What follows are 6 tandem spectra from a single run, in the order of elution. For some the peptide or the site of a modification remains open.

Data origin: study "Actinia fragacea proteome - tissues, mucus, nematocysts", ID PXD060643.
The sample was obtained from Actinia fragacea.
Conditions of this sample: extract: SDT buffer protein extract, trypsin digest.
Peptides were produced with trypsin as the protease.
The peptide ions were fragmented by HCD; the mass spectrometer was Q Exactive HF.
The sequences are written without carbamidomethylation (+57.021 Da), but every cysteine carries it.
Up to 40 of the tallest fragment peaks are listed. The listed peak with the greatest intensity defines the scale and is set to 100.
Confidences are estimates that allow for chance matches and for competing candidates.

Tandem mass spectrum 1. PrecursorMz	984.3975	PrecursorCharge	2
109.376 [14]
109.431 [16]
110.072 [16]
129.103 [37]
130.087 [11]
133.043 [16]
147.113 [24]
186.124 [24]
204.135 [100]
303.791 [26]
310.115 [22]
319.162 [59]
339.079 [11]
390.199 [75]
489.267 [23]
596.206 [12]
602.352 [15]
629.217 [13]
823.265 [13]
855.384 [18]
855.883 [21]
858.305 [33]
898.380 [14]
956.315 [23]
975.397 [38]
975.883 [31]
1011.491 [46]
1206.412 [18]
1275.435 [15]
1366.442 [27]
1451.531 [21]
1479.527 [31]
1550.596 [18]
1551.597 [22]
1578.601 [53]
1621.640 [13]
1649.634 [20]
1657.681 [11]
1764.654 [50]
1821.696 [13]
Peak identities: 110.072 = imm H; 310.115 = b(3); 596.206 = b(7); 956.315 = b(10); 975.397 = precursor-17(2+); 1011.491 = y(9); 1657.681 = y(16)
Candidate: DGHGGGDMNDPYAGAEFTR at M+1
How sure: 55%
Lower-ranked matches: HM(+15.99)SESTTQGEEDSDVDGK [15%]
Different peptides fit this precursor.
Neutral mass: 1966.780 Da (M+1 peak)

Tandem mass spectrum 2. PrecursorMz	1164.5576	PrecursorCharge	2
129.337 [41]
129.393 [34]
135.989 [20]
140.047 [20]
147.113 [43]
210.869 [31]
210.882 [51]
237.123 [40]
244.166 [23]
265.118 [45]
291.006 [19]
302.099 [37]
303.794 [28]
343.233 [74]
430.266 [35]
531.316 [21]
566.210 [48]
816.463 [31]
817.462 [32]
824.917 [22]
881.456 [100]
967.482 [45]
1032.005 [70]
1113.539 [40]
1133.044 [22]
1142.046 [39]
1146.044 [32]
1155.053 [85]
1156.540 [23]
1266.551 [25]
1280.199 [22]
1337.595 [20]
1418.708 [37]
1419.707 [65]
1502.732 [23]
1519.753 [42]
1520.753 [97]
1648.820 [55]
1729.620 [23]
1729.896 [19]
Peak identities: 147.113 = y(1); 237.123 = a(2); 265.118 = b(2); 302.099 = internal-EGD; 343.233 = y(3); 430.266 = y(4); 531.316 = y(5); 566.210 = b(5); 816.463 = y(7); 817.462 = y(7) M+1; 824.917 = y(15)(2+); 881.456 = y(16)(2+); 967.482 = y(18)(2+); 1032.005 = y(19)(2+); 1113.539 = y(20)(2+); 1155.053 = precursor-18(2+); 1418.708 = y(13); 1419.707 = y(13) M+1; 1502.732 = y(14)-17; 1519.753 = y(14); 1520.753 = y(14) M+1; 1648.820 = y(15)
Candidate: TYEGDIQ(+0.98)TGSTELDRETSPVK at M+1
How sure: 90%
Lower-ranked matches: none found
Bonds covered: 12 of 20
Protein match: Protocadherin-like protein (LOC116305383, A0A6P8IZC5)
Neutral mass: 2327.101 Da (M+1 peak)

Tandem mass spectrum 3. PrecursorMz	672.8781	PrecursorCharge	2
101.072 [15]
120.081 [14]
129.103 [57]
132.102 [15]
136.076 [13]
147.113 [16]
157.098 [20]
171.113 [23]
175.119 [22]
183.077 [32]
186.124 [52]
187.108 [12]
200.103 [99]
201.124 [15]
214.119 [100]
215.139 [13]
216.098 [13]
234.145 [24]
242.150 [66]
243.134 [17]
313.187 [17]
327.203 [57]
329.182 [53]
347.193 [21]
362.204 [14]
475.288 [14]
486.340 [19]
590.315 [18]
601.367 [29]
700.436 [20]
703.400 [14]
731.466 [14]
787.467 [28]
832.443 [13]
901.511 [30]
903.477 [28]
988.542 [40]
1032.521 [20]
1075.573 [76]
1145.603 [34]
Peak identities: 171.113 = b(2); 175.119 = y(1); 486.340 = y(4); 601.367 = y(5); 700.436 = y(6); 787.467 = y(7); 901.511 = y(8); 988.542 = y(9); 1075.573 = y(10)
Candidate: LGVSSNSVDVIVR
How sure: 99%
Lower-ranked matches: none found
Precursor mass error: +0.6 ppm
Bonds covered: 9 of 12
Protein match: Indole-3-acetaldehyde oxidase-like (LOC116293509, A0A6P8HK99)
Neutral mass: 1343.742 Da

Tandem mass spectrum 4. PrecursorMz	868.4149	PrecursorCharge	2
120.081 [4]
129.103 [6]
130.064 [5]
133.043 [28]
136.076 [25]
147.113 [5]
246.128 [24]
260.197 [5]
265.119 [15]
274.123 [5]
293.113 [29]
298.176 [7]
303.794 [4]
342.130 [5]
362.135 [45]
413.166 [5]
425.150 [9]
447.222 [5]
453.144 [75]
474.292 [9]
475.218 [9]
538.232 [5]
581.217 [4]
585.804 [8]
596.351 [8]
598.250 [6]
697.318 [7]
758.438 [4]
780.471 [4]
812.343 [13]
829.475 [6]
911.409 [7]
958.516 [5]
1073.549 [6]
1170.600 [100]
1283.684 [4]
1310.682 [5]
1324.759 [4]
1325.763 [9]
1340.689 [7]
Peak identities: 129.103 = y(1)-18; 133.043 = imm C(cam); 136.076 = imm Y; 147.113 = y(1); 246.128 = internal-CI-28; 260.197 = y(2); 265.119 = a(2); 274.123 = internal-CI; 293.113 = b(2); 342.130 = internal-PDE; 413.166 = internal-PDEA; 425.150 = a(3); 453.144 = b(3); 474.292 = y(4); 585.804 = y(11)(2+); 598.250 = internal-PDEANA; 758.438 = y(7); 829.475 = y(8); 958.516 = y(9); 1073.549 = y(10); 1170.600 = y(11); 1283.684 = y(12)
Candidate: YECIPDEANAVDVLK
How sure: 99%
Lower-ranked matches: none found
Precursor mass error: +1.0 ppm
Bonds covered: 10 of 14
Protein match: Cuticle collagen 1-like (LOC116299669, A0A6P8IDG1)
Neutral mass: 1734.815 Da

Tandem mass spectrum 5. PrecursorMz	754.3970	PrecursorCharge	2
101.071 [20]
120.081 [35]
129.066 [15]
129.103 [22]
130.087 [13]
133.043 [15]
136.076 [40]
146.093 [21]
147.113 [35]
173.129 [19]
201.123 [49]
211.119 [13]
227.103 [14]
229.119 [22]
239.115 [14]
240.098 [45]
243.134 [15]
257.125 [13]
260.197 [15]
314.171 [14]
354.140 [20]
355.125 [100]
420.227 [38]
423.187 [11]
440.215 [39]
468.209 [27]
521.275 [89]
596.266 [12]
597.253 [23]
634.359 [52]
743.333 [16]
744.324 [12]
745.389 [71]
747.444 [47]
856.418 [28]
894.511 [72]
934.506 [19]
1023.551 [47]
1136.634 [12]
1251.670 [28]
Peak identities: 101.071 = a(1); 120.081 = imm F; 129.103 = y(1)-18; 130.087 = y(1)-17; 133.043 = imm C(cam); 147.113 = y(1); 201.123 = internal-DL-28; 229.119 = internal-DL; 239.115 = b(2)-18; 240.098 = b(2)-17; 243.134 = internal-LE; 257.125 = b(2); 260.197 = y(2); 354.140 = b(3)-18; 355.125 = b(3)-17; 420.227 = y(3); 468.209 = b(4)-17; 521.275 = y(4); 596.266 = b(5)-18; 597.253 = b(5)-17; 634.359 = y(5); 743.333 = b(6)-18; 744.324 = b(6)-17; 745.389 = precursor-18(2+); 747.444 = y(6); 856.418 = b(7)-18; 894.511 = y(7); 1023.551 = y(8); 1136.634 = y(9); 1251.670 = y(10)
Candidate: QQDLEFLITCIK
How sure: 99%
Lower-ranked matches: none found
Precursor mass error: +2.8 ppm
Bonds covered: 10 of 11
Protein match: Uncharacterized protein LOC116297536 (LOC116297536, A0A6P8I1H7)
Neutral mass: 1506.779 Da

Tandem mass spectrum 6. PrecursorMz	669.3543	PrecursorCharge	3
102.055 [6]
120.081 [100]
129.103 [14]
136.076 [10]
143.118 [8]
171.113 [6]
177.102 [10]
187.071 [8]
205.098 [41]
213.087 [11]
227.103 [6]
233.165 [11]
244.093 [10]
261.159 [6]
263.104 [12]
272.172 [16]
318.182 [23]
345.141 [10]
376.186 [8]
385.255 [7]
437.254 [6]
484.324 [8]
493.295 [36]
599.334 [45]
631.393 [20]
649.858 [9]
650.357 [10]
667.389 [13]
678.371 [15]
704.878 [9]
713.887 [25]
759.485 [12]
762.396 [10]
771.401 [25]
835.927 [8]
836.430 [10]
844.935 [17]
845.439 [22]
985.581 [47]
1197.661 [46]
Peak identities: 102.055 = imm E; 120.081 = imm F; 143.118 = internal-GL-28; 171.113 = internal-GL; 177.102 = a(2); 187.071 = internal-DA; 205.098 = b(2); 213.087 = internal-PD; 227.103 = internal-PE; 233.165 = internal-LF-28; 244.093 = internal-DAG; 261.159 = internal-LF; 263.104 = internal-FD; 272.172 = y(2); 318.182 = b(3); 345.141 = internal-DAGT; 376.186 = internal-LFD; 385.255 = y(3); 484.324 = y(4); 493.295 = y(8)(2+); 599.334 = y(10)(2+); 631.393 = y(5); 649.858 = y(11)(2+); 650.357 = y(11)(2+) M+1; 678.371 = y(12)(2+); 704.878 = y(13)-18(2+); 713.887 = y(13)(2+); 759.485 = y(6); 762.396 = y(14)-18(2+); 771.401 = y(14)(2+); 835.927 = y(15)-18(2+); 836.430 = y(15)-18(2+) M+1; 844.935 = y(15)(2+); 845.439 = y(15)(2+) M+1; 985.581 = y(8); 1197.661 = y(10)
Candidate: FGLFDAGTPDPEKFVLPR
How sure: 99%
Lower-ranked matches: none found
Precursor mass error: +5.1 ppm
Bonds covered: 13 of 17
Protein match: Uncharacterized protein LOC116297541 (LOC116297541, A0A6P8I287)
Neutral mass: 2005.041 Da